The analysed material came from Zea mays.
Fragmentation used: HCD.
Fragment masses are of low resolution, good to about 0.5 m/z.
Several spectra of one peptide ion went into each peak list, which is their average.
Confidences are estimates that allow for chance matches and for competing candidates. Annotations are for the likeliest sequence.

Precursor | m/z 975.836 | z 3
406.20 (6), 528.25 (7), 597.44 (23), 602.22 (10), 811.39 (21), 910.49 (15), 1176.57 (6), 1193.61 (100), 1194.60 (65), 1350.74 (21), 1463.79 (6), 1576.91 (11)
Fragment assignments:
528.25  y4
811.39  y7 +ILG
910.49  y8 +V
1193.61  y10 +PW
1463.79  b15
1176.57  y10-NH3
602.22  b7-H2O
597.44  y10++ or y16+++
1576.91  y14 or b16
1194.60  y10 isotope
Shortlist:
1. GGAFTGEVSAEMLVNLGVPWVILGHSER 60%